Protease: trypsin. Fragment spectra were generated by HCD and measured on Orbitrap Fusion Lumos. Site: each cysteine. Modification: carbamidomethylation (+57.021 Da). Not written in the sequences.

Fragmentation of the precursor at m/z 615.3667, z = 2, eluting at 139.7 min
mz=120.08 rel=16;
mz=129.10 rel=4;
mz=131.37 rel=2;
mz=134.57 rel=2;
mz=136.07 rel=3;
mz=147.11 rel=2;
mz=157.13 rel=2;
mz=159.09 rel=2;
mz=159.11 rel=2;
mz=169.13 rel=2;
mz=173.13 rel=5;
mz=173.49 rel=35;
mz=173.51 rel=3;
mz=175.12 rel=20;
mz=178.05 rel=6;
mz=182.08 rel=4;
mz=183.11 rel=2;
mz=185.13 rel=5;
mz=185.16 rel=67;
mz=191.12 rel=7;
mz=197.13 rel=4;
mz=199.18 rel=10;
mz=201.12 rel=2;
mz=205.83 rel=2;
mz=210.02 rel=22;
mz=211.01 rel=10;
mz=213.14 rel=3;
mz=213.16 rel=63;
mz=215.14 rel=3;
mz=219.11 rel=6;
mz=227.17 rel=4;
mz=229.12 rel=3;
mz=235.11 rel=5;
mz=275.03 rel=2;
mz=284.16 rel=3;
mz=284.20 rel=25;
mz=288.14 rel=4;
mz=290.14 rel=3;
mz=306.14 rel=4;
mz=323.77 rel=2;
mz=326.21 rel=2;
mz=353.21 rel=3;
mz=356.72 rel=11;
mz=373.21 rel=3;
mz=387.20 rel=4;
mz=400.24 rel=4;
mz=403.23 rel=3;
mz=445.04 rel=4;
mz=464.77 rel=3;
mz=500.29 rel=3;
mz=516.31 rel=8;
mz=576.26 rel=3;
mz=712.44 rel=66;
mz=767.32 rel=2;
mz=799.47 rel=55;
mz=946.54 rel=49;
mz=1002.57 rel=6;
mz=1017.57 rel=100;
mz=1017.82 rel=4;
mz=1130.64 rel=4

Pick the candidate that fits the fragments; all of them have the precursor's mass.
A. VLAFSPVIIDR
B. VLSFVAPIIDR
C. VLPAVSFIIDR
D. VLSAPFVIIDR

It is A, VLAFSPVIIDR.

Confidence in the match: very high
Ion assignments: 120.08: F immonium, 157.13: internal-LA-CO, 169.13: internal-PV-CO, 175.12: y1, 185.13: internal-LA, 185.16: a2, 191.12: internal-AF-CO, 197.13: internal-PV, 199.18: internal-II-CO, 201.12: internal-ID-CO, 213.16: b2, 219.11: internal-AF, 227.17: internal-II, 229.12: internal-ID, 235.11: internal-FS, 284.20: b3, 288.14: internal-AFS-H2O, 290.14: y2, 306.14: internal-AFS, 356.72: y6++, 400.24: y7++, 403.23: y3, 464.77: y8-H2O++, 500.29: b5-H2O, 516.31: y4, 712.44: y6, 799.47: y7, 946.54: y8, 1017.57: y9, 1130.64: y10